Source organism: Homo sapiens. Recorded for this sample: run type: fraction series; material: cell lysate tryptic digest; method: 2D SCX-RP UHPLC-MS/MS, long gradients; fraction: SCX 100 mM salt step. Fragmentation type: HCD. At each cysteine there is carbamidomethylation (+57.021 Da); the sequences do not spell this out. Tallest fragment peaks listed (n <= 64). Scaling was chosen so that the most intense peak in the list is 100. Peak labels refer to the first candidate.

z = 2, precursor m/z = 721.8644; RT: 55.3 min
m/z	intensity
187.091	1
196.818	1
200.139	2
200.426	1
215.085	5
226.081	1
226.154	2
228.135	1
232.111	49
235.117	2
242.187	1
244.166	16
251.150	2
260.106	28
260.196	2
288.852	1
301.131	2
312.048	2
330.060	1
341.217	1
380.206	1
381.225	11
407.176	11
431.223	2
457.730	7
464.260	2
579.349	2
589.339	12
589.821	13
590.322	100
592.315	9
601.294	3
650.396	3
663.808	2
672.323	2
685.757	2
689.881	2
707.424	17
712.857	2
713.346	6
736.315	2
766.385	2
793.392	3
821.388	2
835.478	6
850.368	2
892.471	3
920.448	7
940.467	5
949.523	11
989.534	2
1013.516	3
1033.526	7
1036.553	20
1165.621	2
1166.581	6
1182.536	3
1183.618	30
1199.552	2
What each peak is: 226.154 (y2-H2O+), 228.135 (int GGL), 232.111 (a2+), 235.117 (int HP), 244.166 (y2+), 260.106 (b2+), 381.225 (y3+), 407.176 (b3+), 592.315 (y11++), 650.396 (y6+), 707.424 (y7+), 712.857 (parent-H2O++), 713.346 (parent-NH3++), 736.315 (b6+), 835.478 (y8+), 949.523 (y9+), 1036.553 (y10+), 1165.621 (y11-H2O+), 1166.581 (y11-NH3+), 1182.536 (b11-NH3+), 1183.618 (y11+), 1199.552 (b11+)
First choice: CVFSNQGGLVHPK, probability 99%
Modifications: only the fixed ones
Precursor mass error: +0.4 ppm
Bond coverage: 8 of 12
Protein: Eukaryotic translation initiation factor 6 (EIF6, P56537)
Protein positions: 152-164
Neutral mass: 1441.714 Da